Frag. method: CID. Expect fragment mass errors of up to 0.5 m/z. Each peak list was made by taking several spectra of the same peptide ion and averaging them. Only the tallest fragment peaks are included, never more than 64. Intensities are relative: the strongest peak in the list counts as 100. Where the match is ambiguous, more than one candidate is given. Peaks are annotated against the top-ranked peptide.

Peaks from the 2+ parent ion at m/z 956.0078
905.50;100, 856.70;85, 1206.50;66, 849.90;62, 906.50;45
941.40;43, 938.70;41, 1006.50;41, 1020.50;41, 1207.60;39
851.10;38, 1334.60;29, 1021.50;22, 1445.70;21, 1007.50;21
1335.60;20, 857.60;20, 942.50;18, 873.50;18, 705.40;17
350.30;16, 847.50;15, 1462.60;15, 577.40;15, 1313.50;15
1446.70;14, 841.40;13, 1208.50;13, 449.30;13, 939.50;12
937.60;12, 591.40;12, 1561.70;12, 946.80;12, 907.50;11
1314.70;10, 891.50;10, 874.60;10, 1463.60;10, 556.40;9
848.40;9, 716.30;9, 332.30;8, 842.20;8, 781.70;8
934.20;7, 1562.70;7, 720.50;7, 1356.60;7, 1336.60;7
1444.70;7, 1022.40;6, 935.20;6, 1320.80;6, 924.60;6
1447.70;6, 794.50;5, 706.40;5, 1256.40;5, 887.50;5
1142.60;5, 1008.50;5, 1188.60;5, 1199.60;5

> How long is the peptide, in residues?
16 residues in total.

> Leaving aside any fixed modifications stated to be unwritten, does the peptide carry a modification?
Modifications to report: none.

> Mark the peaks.
332.30: b(3)-H2O, 350.30: b(3), 449.30: b(4), 577.40: b(5), 591.40: y(5), 705.40: b(6), 706.40: b(6) 13C, 720.50: y(6), 848.40: y(7), 849.90: y(14)++, 873.50: b(7)-H2O, 874.60: b(7)-H2O 13C, 887.50: y(8)-H2O, 891.50: b(7), 905.50: y(8), 906.50: y(8) 13C, 946.80: prec-H2O++, 1006.50: b(8), 1007.50: b(8) 13C, 1020.50: y(9), 1021.50: y(9) 13C, 1188.60: y(10)-H2O, 1206.50: y(10), 1207.60: y(10) 13C, 1320.80: b(11), 1334.60: y(11), 1335.60: y(11) 13C, 1444.70: y(12)-H2O, 1445.70: y(12)-NH3, 1446.70: y(12)-NH3 13C, 1462.60: y(12), 1463.60: y(12) 13C, 1561.70: y(13), 1562.70: y(13) 13C

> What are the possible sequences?
1. LVHVQKWDGQETTLTR, probability 0.99

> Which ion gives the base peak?
m/z 905.50 is y(8): the last 8 residues (GQETTLTR), charge 1+.

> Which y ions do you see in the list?
y5, y6, y7, y8, y9, y10, y11, y12, y13 and y14.